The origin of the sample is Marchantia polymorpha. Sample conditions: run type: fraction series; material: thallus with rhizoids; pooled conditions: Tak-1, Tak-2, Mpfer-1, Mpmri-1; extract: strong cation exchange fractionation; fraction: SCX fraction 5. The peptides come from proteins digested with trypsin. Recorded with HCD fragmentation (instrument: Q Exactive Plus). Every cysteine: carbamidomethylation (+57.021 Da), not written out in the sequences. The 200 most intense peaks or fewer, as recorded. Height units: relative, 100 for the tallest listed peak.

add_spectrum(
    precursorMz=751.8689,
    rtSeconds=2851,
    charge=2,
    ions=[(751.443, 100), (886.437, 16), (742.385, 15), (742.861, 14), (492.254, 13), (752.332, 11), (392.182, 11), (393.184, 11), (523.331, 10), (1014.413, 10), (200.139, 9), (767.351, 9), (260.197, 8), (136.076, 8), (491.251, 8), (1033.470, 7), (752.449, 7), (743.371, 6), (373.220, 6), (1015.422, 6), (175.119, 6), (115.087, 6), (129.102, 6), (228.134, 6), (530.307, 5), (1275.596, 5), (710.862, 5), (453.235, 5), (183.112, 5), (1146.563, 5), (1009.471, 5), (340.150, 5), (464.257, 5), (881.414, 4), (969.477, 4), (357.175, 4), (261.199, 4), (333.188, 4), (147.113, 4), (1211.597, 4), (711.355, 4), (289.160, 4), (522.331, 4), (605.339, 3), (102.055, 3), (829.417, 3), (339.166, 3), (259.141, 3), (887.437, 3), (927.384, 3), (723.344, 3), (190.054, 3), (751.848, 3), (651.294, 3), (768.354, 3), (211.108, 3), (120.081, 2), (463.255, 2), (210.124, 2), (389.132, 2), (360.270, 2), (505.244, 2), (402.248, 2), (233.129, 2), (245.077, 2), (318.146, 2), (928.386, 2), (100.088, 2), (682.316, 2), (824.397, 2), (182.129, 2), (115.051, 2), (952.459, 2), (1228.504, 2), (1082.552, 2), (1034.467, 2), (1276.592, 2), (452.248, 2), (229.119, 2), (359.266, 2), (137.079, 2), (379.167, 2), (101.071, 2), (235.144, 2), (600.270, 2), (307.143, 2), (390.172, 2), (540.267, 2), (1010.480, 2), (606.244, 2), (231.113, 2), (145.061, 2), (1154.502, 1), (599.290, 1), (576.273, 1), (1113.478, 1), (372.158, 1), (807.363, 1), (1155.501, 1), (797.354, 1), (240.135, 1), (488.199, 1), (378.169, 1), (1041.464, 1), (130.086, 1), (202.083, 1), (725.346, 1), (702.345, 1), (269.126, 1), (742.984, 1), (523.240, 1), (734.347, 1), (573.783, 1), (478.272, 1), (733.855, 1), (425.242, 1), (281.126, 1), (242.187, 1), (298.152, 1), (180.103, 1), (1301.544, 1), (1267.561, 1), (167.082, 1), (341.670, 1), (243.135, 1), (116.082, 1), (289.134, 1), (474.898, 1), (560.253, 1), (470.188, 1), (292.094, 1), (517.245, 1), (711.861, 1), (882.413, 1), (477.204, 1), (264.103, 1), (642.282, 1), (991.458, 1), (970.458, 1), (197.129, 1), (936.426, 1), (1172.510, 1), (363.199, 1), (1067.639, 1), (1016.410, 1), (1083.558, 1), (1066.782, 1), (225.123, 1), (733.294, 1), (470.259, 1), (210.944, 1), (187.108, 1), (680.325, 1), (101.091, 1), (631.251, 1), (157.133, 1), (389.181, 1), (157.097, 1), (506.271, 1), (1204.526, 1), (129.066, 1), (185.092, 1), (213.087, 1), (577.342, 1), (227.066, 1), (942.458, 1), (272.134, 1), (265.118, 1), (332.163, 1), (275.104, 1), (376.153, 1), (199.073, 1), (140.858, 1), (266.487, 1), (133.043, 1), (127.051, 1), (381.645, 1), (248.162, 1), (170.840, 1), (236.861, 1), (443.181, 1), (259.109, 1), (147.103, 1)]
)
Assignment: QVELM[Oxidation]GSPDQINR - 0.99
PTMs: oxidation on M5 | Monoisotopic mass: 1501.7195 Da | Intensity explained: 26% | Bonds covered: 10 of 12 | Neutral mass: 1501.723 Da | Order taken from the database: Q1-V2, P8-D9
Fragment assignments:
ion	m/z
a_1	101.071
immonium E	102.055
y_1	175.119
a_2	200.139
b_2-H2O	210.124
b_2-NH3	211.108
b_2	228.134
y_2-NH3	272.134
y_2	289.160
internal-M[Oxidation]GS	292.094
internal-LM[Oxidation]G	318.146
b_3-H2O	339.166
b_3-NH3	340.150
b_3	357.175
internal-ELM[Oxidation]-H2O	372.158
internal-ELM[Oxidation]	390.172
y_3	402.248
b_4-H2O	452.248
b_4-NH3	453.235
b_4	470.259
y_9²⁺	517.245
y_4	530.307
y_10²⁺	573.783
b_5-H2O	599.290
b_5-NH3	600.270
y_6-NH3	725.346
y_6	742.385
precursor-H2O²⁺	742.861
y_7	829.417
y_8	886.437
y_8 isotope	887.437
y_9-CH4SO	969.477
y_9	1033.470
y_9 isotope	1034.467
y_10	1146.563
y_11-CH4SO	1211.597
y_11	1275.596
y_11 isotope	1276.592